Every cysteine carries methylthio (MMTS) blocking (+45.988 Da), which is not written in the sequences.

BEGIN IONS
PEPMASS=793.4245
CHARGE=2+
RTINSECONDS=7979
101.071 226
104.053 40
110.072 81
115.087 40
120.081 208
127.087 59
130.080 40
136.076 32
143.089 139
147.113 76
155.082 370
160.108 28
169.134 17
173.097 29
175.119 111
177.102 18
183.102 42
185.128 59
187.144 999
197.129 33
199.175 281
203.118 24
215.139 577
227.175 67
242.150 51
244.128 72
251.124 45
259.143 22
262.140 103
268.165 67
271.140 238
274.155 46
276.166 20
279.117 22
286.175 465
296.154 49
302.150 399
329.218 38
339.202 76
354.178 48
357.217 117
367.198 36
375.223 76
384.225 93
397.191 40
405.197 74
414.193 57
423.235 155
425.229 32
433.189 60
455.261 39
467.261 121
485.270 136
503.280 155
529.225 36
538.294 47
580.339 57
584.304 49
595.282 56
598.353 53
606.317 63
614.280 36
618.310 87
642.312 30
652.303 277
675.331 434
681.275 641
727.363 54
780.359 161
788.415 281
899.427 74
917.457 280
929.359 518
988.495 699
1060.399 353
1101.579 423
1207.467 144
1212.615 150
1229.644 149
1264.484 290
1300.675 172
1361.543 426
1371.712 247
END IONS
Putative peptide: TIAAQLAEIGDQLDK (confidence 0.99)
Elemental formula: C68H116N18O25
Precursor mass error: -0.9 ppm
Cleavages seen: 13 of 14
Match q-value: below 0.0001
Protein match: BH3-interacting domain death agonist (BID, Q8JGM8)
Position in protein: 86-100
Species: Gallus gallus
Precursor neutral mass: 1584.834 Da
Order taken from the database: T1-I2
Assigned peaks: 101.071 immonium Q; 147.113 y1; 185.128 int. IA; 187.144 a2; 197.129 b2-H2O; 215.139 b2; 242.150 int. QL; 244.128 y2-H2O; 262.140 y2; 268.165 b3-H2O; 271.140 int. AAQ; 286.175 b3; 329.218 a4; 339.202 b4-H2O; 357.217 b4; 375.223 y3; 384.225 int. IAAQ; 467.261 b5-H2O; 485.270 b5; 503.280 y4; 598.353 b6; 606.317 y11-H2O^2+; 618.310 y5; 675.331 y6; 788.415 y7; 917.457 y8; 988.495 y9; 1101.579 y10; 1212.615 y11-NH3; 1229.644 y11; 1300.675 y12; 1371.712 y13
Further peaks fit a co-eluting peptide: IIPGFMCQGGDFTR (2+, m/z 794.36): 175.119 y1; 227.175 b2; 276.166 y2; 423.235 y3; 595.282 y5; 652.303 y6; 780.359 y7; 929.359 y8; 1060.399 y9; 1207.467 y10; 1264.484 y11; 1361.543 y12

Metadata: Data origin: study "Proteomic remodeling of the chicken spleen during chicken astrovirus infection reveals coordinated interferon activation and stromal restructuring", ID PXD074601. Biological source: Gallus gallus. Recorded for this sample: strain: specific-pathogen-free White Leghorn; material: spleen; time: 4 days post-infection. The peptides come from proteins digested with trypsin. Instrument for these spectra: Q Exactive.